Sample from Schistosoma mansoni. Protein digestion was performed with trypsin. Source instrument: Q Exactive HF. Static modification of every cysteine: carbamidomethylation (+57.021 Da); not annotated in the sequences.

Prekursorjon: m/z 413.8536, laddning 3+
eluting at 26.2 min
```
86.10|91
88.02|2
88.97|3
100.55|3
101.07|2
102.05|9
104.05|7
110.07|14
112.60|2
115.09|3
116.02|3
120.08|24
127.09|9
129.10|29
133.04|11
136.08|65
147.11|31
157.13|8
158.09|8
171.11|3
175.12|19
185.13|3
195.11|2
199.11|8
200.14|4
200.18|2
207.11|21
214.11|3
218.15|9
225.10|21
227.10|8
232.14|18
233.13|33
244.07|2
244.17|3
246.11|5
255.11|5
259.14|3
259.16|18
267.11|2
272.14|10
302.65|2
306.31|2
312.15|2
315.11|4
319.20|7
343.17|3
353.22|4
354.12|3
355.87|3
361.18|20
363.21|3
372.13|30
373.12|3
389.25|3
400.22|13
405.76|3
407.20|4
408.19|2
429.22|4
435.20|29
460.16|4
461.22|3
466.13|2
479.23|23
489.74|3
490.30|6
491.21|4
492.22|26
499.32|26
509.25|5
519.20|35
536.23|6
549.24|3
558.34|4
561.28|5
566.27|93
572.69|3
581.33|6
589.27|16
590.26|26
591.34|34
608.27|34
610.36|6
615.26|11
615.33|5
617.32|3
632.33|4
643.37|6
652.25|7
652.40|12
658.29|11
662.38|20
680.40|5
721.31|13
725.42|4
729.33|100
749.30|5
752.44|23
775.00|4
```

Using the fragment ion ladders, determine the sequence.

The 3+ precursor at m/z 413.8536 corresponds to a neutral mass of 1238.539 Da.

y ions, from the C-terminus, starting at water plus a proton (19.018):
y1 147.11: +128.09 = K
y2 218.15: +71.04 = A
y3 319.20: +101.05 = T
y4 479.23: +160.03 = C(+57.02)
y5 608.27: +129.04 = E
Gap from the last y ion to MH+: 631.28 = unidentified residues

b series, read from the N-terminus, beginning at a proton (1.007):
b2 225.10: +224.09 = a mass that would fit H + S
b3 372.13: +147.03 = M(+15.99)
b4 519.20: +147.07 = F

The complement of y 608.27 lies 113.08 from b 519.20: L/I

Together the steps give [gap 224.09]M[+15.9949]FLECTAK, with each open stretch written as its mass. Each L may be isoleucine.

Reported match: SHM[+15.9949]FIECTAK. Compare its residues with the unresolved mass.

224.09 = SH (calculated 224.091)
The peptide's calculated mass is 1238.542 Da.

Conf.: near certain
Annotated peaks: 147.11 is y1 | 218.15 is y2 | 319.20 is y3 | 479.23 is y4 | 608.27 is y5 | 361.18 is y6++ | 225.10 is b2 | 372.13 is b3 | 519.20 is b4 | 129.10 is y1-H2O | 200.14 is y2-H2O | 461.22 is y4-H2O | 590.26 is y5-H2O | 354.12 is b3-H2O | 491.21 is a4 | 86.10 is imm. L/I | 102.05 is imm. E | 104.05 is imm. M | 110.07 is imm. H | 120.08 is imm. F | 133.04 is imm. C(cam)
Probable second peptide in the scan: DRYPGCMEGR [z=3] - 175.12 is y1 | 232.14 is y2 | 272.14 is b2 | 435.20 is b3 | 492.22 is y4 | 589.27 is b5 | 652.25 is y5 | 749.30 is b6